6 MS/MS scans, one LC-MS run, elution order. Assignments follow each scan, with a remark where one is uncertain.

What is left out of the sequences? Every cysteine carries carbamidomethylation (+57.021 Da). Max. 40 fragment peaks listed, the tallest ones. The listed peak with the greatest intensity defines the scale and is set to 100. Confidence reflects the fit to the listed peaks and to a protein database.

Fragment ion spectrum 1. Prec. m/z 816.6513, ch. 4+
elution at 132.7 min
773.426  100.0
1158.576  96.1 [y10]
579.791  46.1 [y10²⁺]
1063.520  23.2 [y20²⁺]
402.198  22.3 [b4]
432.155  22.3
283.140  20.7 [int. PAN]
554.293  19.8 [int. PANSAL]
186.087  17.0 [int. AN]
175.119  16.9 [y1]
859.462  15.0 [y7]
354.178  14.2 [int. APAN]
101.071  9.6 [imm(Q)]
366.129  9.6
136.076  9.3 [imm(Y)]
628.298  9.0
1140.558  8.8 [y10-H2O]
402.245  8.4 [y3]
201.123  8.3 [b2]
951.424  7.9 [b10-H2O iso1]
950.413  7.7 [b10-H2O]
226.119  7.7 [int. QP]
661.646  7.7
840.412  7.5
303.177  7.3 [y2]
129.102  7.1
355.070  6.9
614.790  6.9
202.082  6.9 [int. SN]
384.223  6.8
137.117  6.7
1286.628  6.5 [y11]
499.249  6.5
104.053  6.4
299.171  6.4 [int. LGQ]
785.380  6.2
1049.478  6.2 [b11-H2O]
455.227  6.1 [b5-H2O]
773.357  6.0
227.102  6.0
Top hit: ISNSATYSGSVAPANSALGQTQPSDQDTLVQR
How sure: 0.90
Competing matches: none close
Modifications: none; Matched intensity: 64%; From protein: PDZ and LIM domain protein 5 (PDLIM5, Q96HC4); Residues the ladder does not order: I1-S2, N3-S4, A5-A12, P13-T21, P23-D25, Q26-L29

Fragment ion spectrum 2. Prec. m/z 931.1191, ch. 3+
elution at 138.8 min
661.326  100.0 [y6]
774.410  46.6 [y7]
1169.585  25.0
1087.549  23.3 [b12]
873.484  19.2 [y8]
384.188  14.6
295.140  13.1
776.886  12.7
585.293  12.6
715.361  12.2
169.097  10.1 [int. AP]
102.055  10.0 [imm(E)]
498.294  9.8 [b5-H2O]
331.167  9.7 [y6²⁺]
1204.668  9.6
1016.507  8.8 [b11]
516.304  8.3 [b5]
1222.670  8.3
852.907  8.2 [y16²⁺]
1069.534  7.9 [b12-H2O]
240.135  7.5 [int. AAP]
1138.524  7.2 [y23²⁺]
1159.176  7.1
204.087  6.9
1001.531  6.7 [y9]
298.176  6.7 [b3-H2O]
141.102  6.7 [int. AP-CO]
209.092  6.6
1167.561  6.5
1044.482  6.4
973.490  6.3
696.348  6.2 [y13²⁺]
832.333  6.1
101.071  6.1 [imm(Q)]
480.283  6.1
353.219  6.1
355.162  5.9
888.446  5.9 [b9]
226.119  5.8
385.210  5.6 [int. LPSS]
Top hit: ITTLSPMGSGAAPSEESSSQVLPSSSQR
How sure: 0.90
Competing matches: none close
Modifications: none; Matched intensity: 64%; From protein: KAT8 regulatory NSL complex subunit 3 (KANSL3, Q9P2N6); Residues the ladder does not order: I1-S5, P6-S9, G10-A11, P13-E15, E16-S19, P23-R28

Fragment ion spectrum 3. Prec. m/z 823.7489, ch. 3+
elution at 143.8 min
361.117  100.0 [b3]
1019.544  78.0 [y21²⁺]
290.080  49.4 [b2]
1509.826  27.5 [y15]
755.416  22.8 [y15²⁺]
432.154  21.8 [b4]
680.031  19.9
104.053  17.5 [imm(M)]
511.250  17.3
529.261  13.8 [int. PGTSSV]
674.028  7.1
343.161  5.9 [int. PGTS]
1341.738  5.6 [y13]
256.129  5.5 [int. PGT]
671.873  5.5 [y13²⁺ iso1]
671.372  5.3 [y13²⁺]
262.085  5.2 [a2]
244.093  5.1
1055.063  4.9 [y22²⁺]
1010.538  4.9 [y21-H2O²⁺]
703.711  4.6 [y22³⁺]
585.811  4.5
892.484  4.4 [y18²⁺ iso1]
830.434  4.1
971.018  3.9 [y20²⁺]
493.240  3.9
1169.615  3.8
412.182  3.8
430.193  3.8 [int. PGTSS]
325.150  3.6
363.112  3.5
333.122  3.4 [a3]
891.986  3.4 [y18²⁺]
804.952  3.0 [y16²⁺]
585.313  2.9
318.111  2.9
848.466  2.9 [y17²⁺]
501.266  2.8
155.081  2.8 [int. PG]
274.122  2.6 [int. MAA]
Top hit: [+43.0058]-DMAAPGTSSVPAPTAGNAEKLEIAK
How sure: 0.90
Competing matches: none close
Modifications: carbamylation on the N-terminus; Matched intensity: 83%; From protein: Probable ATP-dependent RNA helicase DDX46 (DDX46, Q7L014); Residues the ladder does not order: D1-M2, G6-T7, P11-A12, P13-K25

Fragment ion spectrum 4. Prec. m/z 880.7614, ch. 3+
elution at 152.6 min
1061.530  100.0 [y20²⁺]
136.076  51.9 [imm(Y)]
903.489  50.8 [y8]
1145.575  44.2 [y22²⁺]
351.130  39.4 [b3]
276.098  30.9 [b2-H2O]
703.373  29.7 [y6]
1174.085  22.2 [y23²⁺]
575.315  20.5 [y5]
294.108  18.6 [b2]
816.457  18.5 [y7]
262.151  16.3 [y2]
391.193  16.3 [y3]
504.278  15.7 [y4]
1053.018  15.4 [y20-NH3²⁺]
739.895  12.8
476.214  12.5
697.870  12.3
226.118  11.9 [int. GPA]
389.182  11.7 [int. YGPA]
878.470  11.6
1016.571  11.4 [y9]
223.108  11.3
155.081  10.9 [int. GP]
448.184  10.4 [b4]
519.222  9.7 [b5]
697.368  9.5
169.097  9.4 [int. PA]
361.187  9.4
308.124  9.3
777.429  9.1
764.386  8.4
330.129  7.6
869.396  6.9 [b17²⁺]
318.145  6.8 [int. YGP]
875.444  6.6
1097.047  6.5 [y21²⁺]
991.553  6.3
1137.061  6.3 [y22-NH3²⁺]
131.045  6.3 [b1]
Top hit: [+43.0058]-SYGPAPGAGHVQEESNLSLQALESR
How sure: 0.99
Competing matches: none close
Modifications: carbamylation on the N-terminus; Matched intensity: 83%; From protein: Aminoacyl tRNA synthase complex-interacting multifunctional protein 2 (AIMP2, Q13155); Residues the ladder does not order: P6-N16, S24-R25

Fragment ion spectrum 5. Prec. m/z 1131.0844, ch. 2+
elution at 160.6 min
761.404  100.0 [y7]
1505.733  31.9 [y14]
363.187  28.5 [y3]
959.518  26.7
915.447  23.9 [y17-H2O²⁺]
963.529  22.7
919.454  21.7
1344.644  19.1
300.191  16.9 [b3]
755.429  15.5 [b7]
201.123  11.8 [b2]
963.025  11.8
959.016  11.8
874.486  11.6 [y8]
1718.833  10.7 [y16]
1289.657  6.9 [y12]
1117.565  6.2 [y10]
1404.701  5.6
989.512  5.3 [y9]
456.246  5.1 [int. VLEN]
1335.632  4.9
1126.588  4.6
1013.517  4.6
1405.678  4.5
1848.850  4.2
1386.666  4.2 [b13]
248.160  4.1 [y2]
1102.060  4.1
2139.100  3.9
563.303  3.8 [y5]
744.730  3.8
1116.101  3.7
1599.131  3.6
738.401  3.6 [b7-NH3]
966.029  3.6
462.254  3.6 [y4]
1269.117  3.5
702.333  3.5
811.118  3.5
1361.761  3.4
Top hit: SLVLENVTDTAQDIPTTVDTK via the M+1 peak
How sure: 0.90
Competing matches: none close
Modifications: none; Matched intensity: 62%; From protein: Beta/gamma crystallin domain-containing protein 1 (CRYBG1, Q9Y4K1); Residues the ladder does not order: S1-L2, L4-E5, N6-V7, T8-D9, T10-A11, P15-T16, T20-K21

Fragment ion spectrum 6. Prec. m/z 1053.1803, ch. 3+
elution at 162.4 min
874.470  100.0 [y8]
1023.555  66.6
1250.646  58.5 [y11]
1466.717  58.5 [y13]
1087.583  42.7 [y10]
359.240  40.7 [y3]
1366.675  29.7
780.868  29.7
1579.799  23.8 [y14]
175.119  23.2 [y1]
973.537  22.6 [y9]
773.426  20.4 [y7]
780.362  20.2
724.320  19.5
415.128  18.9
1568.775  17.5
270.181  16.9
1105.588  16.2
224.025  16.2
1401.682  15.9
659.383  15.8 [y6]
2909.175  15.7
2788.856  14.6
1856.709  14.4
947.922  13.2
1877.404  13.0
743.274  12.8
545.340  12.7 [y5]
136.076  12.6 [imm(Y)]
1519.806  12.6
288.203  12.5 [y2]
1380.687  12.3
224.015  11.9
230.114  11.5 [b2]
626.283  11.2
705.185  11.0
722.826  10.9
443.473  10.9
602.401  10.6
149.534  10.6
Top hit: QTAEESGITNSASSTLLSEYNVTNNSVALR via the M+1 peak
How sure: 0.80
Competing matches: QTAEESGITN[+0.9840]SASSTLLSEYNVTNNSVALR [0.10]
The 1 Da shift has two readings: isotope or deamidation.
From protein: Cell division cycle 5-like protein (CDC5L, Q99459)

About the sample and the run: The sample was obtained from Homo sapiens. Recorded for this sample: material: cells; strain: 143B.TK- and its rho0 derivative (mixed); method: SILAC labelling, Q Exactive; silac mix: rho0 cells versus parental 143B.TK- cells. The digestion used trypsin. Fragmentation = HCD.